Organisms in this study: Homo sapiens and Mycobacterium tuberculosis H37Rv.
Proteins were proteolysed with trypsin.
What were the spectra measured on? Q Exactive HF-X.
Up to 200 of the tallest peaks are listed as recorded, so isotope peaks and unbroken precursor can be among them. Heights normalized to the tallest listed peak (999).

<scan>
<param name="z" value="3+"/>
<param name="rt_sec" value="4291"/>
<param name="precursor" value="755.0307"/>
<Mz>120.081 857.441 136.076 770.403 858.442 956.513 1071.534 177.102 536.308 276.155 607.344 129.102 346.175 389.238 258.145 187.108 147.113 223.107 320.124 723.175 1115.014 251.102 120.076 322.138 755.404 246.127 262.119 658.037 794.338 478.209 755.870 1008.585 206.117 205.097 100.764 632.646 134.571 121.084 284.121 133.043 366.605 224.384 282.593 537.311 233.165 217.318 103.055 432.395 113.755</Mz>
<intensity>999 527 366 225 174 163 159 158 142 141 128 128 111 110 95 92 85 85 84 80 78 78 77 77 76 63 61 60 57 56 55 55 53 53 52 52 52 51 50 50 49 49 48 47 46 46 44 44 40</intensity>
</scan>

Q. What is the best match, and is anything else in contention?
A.
#1 YSLFC[Carbamidomethyl]LGFGFDVSYAFLEK, probability 99%

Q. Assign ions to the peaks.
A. 120.08 = imm F | 857.44 = y7 | 136.08 = imm Y | 770.40 = y6 | 858.44 = y7 13C | 956.51 = y8 | 1071.53 = y9 | 177.10 = internal GF-CO | 536.31 = y4 | 276.16 = y2 | 607.34 = y5 | 129.10 = y1-H2O | 346.18 = b3-H2O | 389.24 = y3 | 258.15 = y2-H2O | 187.11 = internal VS | 147.11 = y1 | 223.11 = a2 | 320.12 = internal GFD | 251.10 = b2 | 322.14 = internal SYA | 262.12 = internal GFG | 478.21 = internal FC[Carbamidomethyl]LG | 205.10 = internal GF | 121.08 = imm F 13C | 133.04 = imm C(cam) | 537.31 = y4 13C

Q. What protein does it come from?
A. Inter-alpha-trypsin inhibitor heavy chain H4 (ITIH4, Q14624, Homo sapiens), residues 410 to 428.

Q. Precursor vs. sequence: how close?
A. With a calculated m/z of 755.0309, the error comes to -0.2 ppm.

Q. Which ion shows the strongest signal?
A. m/z 120.081 represents imm F, namely the immonium ion of phenylalanine.